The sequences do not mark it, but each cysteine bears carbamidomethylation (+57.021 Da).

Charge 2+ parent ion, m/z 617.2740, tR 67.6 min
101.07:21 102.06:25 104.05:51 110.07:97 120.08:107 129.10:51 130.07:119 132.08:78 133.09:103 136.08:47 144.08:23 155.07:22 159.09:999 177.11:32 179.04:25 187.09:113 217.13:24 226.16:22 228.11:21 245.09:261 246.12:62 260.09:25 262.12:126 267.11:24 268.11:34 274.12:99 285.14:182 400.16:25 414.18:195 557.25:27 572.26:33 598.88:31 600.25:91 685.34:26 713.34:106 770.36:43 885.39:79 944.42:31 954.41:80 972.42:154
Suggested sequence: FHEWLGDSWG - 0.99
Modifications: none
Calculated mass: 1232.5251 Da
Intensity explained: 68%
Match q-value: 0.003
Neutral mass: 1232.533 Da
Stretches of unproven order: F1-H2, W9-G10
Fragment ions: 102.06 -> imm(E), 110.07 -> imm(H), 120.08 -> imm(F), 159.09 -> imm(W), 246.12 -> internal SW-CO, 260.09 -> internal GDS, 262.12 -> y2, 267.11 -> internal HE, 274.12 -> internal SW, 285.14 -> b2, 414.18 -> b3, 572.26 -> a4, 600.25 -> b4, 713.34 -> b5, 770.36 -> b6, 885.39 -> b7, 954.41 -> b8-H2O, 972.42 -> b8

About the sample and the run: Proteolysis: trypsin. Fragmentation: HCD; instrument: Q Exactive.